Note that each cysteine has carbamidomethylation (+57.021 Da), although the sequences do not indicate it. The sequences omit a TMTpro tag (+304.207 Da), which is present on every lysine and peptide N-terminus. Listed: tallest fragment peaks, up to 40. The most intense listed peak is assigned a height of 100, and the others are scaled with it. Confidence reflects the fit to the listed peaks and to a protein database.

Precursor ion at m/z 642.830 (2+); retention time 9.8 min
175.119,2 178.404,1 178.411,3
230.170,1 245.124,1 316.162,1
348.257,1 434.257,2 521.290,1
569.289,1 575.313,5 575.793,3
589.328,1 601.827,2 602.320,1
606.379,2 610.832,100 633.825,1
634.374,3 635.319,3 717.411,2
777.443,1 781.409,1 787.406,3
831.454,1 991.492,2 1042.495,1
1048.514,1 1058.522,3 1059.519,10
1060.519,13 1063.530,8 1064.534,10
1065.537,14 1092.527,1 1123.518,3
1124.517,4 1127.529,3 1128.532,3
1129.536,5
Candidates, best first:
* ESLM[+15.9949]NQSR (0.90)
Mods: oxidation on M4; Bonds covered: 5 of 7; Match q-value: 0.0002; Protein: COMM domain-containing protein 1 (COMMD1, Q8N668)
Fragment ions: 610.832 = precursor-CH4SO 2+; 634.374 = b3; 787.406 = y7-CH4SO; 434.257 = b1; 175.119 = y1; 606.379 = a3; 717.411 = b4-CH4SO; 521.290 = b2; 245.124 = y2-NH3; 781.409 = b4; 633.825 = precursor-H2O 2+; 1092.527 = b7-H2O; 831.454 = b5-CH4SO

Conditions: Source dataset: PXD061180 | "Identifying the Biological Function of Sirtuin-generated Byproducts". Material from Homo sapiens was analysed. The study asks whether O-acetyl-ADP-ribose, a byproduct of sirtuin deacetylation, and related metabolites bind proteins. HCT116 cell lysates were treated with water or each metabolite, heated over a temperature gradient, and the soluble proteome was quantified in one TMTpro multiplex using a proteome integral solubility (PISA) assay. The runs are basic reversed-phase fractions of that single multiplex. The sample: strain: HCT116; material: cell lysate; extract: soluble fraction after 48-58 °C heat gradient; multiplexed treatments: water control, O-acetyl-ADP-ribose, ADP-ribose, nicotinamide, NAD, AMP (1 mM each). Proteolytic enzyme: trypsin. The peptide ions were fragmented by HCD; the mass spectrometer was Orbitrap Fusion Lumos.